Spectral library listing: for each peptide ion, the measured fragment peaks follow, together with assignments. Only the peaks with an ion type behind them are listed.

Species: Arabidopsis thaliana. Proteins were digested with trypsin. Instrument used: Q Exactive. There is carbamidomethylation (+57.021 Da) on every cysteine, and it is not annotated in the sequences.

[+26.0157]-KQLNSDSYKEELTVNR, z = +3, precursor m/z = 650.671
136.08 [31] <imm. Y>
155.12 [23] <b(1)>
158.09 [1] <y(1)-17>
175.12 [20] <y(1)>
266.15 [7] <b(2)-17>
272.13 [8] <y(2)-17>
283.18 [6] <b(2)>
388.23 [7] <y(3)>
489.28 [36] <y(4)>
494.78 [12] <y(8)(2+)>
602.37 [41] <y(5)>
695.34 [18] <b(6)-17>
712.36 [13] <b(6)>
731.40 [62] <y(6)>
782.37 [17] <b(7)-17>
799.40 [17] <b(7)>
834.42 [9] <y(14)(2+)>
842.43 [12] <y(7)-18>
860.45 [100] <y(7)>
945.44 [8] <b(8)-17>
962.46 [8] <b(8)>
988.54 [32] <y(8)>
Assignment confidence: 0.90